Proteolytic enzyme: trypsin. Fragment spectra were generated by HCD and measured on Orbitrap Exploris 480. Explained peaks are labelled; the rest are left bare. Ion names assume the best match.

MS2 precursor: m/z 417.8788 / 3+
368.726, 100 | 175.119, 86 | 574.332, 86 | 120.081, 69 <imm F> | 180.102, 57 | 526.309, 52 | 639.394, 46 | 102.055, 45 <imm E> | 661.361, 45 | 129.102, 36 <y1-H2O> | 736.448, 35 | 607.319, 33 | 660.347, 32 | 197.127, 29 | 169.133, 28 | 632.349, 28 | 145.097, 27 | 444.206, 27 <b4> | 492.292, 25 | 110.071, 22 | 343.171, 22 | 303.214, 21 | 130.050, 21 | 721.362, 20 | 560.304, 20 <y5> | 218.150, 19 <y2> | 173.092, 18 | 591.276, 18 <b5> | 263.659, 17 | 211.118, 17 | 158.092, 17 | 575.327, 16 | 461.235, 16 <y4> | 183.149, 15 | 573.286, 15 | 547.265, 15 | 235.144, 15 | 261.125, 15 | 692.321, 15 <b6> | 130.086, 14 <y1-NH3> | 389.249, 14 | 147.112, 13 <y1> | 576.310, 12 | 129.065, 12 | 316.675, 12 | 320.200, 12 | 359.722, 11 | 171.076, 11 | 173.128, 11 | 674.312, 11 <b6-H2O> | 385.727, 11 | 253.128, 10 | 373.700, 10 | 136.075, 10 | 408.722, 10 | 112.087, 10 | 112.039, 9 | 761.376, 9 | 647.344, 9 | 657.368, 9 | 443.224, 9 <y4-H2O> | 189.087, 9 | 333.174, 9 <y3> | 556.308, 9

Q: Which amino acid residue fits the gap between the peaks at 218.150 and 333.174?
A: Between the peaks lies a gap of 115.024, matching aspartate (D), for which the residue mass is 115.027.

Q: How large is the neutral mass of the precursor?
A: Using (m/z − 1.00728) × 3, the mass is 1250.615 Da.

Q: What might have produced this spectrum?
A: KGEEFTVQDAK, 99%
Likely also present: VPLHTLR (2+), giving y1 175.119, b2 197.127, y3 389.249, y4 526.309, y5 639.394, y6 736.448